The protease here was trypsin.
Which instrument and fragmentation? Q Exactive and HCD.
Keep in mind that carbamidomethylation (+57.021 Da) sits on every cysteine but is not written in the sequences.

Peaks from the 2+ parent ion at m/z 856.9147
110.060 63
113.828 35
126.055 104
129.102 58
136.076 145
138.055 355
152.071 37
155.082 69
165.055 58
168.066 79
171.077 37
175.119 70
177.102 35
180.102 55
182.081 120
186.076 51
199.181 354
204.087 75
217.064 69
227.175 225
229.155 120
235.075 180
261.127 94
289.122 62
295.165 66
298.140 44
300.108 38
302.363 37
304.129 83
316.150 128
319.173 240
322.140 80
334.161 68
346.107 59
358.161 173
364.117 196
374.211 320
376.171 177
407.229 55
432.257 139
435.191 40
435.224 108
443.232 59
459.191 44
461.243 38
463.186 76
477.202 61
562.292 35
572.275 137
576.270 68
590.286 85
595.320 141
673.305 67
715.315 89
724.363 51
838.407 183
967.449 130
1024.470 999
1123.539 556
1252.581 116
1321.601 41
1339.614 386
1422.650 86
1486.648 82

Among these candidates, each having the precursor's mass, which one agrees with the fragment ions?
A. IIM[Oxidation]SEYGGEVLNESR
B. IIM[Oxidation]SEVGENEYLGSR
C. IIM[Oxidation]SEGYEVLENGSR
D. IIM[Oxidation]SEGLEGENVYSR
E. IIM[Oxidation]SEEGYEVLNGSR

Option B: IIM[Oxidation]SEVGENEYLGSR.

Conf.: 0.99
Fragment assignments: 136.076: immonium Y, 175.119: y1, 199.181: a2, 217.064: int M[Oxidation]S-18, 227.175: b2, 235.075: int M[Oxidation]S, 261.127: int IM[Oxidation], 298.140: int SEV-18, 316.150: int SEV, 319.173: y3, 346.107: int M[Oxidation]SE-18, 364.117: int M[Oxidation]SE, 374.211: b3, 432.257: y4, 443.232: b4-18, 461.243: b4, 463.186: int M[Oxidation]SEV, 477.202: int IM[Oxidation]SE, 562.292: a5, 572.275: b5-18, 590.286: b5, 595.320: y5, 724.363: y6, 838.407: y7, 967.449: y8, 1024.470: y9, 1123.539: y10, 1252.581: y11, 1321.601: y12-18, 1339.614: y12, 1422.650: y13-64, 1486.648: y13